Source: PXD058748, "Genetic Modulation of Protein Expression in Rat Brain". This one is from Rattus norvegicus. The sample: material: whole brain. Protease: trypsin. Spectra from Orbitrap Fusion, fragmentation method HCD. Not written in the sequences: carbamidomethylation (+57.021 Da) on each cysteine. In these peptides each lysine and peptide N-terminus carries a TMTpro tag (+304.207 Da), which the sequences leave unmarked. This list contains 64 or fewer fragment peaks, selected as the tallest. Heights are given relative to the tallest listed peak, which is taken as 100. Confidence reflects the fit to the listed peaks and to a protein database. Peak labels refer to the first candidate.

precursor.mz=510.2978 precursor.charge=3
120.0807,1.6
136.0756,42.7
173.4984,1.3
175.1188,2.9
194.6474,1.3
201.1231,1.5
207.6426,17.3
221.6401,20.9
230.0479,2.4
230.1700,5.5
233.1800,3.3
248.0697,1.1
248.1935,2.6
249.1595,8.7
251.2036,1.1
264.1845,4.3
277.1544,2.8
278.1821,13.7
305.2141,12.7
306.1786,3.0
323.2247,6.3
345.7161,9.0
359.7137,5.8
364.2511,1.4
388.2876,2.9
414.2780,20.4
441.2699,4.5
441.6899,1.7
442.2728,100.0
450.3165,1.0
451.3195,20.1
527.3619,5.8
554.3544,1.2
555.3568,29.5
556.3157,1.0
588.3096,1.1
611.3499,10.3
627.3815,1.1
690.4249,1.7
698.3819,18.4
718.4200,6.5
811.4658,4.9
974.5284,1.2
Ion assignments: b(1) (442.27) | immonium Y (136.08) | b(2) (555.36) | b(1)++ (221.64) | a(1) (414.28) | y(1) (451.32) | y(3) (698.38) | b(2)++ (278.18) | intact tag (305.21) | y(2) (611.35) | internal IY-CO (249.16) | b(3) (718.42) | a(2) (527.36) | b(3)++ (359.71) | y(4) (811.47) | y(2)++ (306.18) | internal IY (277.15) | a(3) (690.42) | internal LS (201.12) | y(5) (974.53) | internal SC (248.07)
Best match: HIYLSCK, probability 99%
Theoretical neutral mass: 1527.8729 Da
Intensity explained: 82%
Bonds covered: 6 of 6
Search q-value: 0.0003
Observed mass: 1527.872 Da